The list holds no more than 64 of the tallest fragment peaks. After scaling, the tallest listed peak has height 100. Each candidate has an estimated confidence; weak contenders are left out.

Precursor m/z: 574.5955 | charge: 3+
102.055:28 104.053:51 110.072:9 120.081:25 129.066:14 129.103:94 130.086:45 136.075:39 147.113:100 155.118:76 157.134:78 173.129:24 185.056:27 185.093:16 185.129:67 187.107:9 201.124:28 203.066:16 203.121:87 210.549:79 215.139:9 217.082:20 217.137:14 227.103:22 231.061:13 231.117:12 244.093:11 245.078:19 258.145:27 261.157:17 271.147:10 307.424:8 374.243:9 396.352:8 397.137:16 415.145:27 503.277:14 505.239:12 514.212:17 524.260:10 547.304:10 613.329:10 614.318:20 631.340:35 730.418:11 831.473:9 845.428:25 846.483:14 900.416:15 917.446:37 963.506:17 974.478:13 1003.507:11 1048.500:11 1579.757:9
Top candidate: DDTTVTDEDVQNELK - confident, 99%
Modifications: none | Formula: C69H112N18O33 | Monoisotopic mass: 1720.7639 Da | Mass error: +0.4 ppm | Explained intensity: 31% | Backbone bonds with an ion: 6 of 14 | Observed mass: 1720.765 Da | Order taken from the database: T3-D7, D9-V10, N12-L14
Annotation:
102.055 E immonium
129.103 y1-H2O
130.086 y1-NH3
147.113 y1
203.066 a2
231.061 b2
415.145 b4-H2O
503.277 y4
514.212 b5-H2O
613.329 y5-H2O
614.318 y5-NH3
631.340 y5
845.428 y7
974.478 y8

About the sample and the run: Material from Bacillus subtilis subsp. subtilis str. 168 was analysed. Conditions of this sample: strain: 168. The peptides result from digestion with trypsin. Data acquired on Q Exactive.